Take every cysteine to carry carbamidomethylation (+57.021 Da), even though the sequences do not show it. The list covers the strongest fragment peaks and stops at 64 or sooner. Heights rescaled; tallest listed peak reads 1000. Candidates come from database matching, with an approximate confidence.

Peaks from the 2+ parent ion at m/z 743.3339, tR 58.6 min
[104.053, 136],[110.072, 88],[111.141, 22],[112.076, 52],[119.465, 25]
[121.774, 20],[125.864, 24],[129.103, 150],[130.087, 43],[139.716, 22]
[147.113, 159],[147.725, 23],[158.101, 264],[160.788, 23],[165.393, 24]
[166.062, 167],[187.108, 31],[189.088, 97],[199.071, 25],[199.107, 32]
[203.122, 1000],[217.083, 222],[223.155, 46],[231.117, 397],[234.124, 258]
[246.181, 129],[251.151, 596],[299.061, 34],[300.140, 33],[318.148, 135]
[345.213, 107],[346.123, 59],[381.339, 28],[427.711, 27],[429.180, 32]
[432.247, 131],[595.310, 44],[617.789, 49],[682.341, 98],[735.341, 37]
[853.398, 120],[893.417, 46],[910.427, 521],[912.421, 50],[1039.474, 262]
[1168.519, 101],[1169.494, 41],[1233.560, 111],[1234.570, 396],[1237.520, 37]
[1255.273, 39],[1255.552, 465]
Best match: MVSEEGGNSYGEVK
ID confidence: confident
Modified residues: none
Formula: C61H96N16O25S
Monoisotopic mass: 1484.6453 Da
Bond coverage: 10 of 13
Residues whose order the peaks leave open: M1-V2, G7-N8, G11-E12
Labelled peaks: 104.053 (imm M), 129.103 (y1-18), 130.087 (y1-17), 147.113 (y1), 187.108 (internal-VS), 189.088 (internal-SE-28), 199.071 (internal-SE-18), 203.122 (a2), 217.083 (internal-SE), 231.117 (b2), 246.181 (y2), 300.140 (b3-18), 318.148 (b3), 346.123 (internal-SEE), 429.180 (b4-18), 432.247 (y4), 595.310 (y5), 682.341 (y6), 853.398 (y8), 910.427 (y9), 1039.474 (y10), 1168.519 (y11), 1237.520 (y12-18), 1255.552 (y12)

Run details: Organism(s): Homo sapiens. Conditions of this sample: material: colorectal tissue, microdissected cells (FFPE); clinical group: adenoma. MS2 fragmentation method: HCD.